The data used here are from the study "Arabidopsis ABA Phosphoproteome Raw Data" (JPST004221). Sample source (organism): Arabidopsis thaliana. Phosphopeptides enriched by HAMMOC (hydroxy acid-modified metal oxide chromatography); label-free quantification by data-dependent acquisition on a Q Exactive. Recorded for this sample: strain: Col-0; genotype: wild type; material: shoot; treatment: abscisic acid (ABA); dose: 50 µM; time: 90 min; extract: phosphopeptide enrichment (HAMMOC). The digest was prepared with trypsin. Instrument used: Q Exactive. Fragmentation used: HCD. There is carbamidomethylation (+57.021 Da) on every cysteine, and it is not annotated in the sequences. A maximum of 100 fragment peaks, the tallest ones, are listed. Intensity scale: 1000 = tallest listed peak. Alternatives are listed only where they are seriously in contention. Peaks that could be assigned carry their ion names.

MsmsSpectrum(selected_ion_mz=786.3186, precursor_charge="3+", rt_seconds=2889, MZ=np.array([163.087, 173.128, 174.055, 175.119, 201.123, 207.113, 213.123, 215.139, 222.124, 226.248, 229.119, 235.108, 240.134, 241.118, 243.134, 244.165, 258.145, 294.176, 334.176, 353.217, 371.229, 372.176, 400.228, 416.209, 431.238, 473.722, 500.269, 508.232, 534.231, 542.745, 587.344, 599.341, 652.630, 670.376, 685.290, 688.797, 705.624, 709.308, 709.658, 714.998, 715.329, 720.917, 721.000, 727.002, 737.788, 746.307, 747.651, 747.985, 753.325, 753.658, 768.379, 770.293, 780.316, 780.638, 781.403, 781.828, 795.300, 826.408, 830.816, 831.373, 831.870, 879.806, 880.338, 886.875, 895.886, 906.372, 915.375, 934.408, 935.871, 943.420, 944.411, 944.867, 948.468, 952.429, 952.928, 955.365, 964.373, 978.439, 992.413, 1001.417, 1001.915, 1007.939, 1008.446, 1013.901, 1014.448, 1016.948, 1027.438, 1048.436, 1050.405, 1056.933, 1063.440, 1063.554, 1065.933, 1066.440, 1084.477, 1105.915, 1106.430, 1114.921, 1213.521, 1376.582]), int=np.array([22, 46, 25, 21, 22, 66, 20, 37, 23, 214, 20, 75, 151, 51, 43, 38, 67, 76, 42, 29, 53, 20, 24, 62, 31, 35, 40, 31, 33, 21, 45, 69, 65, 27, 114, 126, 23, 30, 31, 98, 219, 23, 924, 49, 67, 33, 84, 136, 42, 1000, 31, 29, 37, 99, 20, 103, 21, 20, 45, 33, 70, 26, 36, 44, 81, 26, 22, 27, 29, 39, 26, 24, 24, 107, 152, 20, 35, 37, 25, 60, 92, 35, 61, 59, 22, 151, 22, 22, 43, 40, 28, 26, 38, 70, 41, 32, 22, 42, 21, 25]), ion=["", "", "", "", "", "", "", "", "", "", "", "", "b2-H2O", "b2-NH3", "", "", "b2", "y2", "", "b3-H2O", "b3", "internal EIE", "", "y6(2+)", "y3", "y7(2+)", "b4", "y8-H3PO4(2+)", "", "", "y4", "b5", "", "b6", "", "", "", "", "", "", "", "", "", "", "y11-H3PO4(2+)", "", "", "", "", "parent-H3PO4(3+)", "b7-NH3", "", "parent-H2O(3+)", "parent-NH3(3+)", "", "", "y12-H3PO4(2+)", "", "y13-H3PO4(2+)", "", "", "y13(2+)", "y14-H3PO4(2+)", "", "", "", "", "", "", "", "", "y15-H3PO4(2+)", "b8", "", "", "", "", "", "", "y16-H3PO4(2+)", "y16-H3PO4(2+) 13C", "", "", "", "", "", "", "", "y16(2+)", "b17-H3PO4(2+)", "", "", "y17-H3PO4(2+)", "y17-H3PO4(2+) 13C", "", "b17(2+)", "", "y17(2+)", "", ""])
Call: KEIEVADYES(+79.97)S(+79.97)DEDRHFK - medium; or KEIEVADY(+79.97)ESS(+79.97)DEDRHFK - very low
Localization is not certain.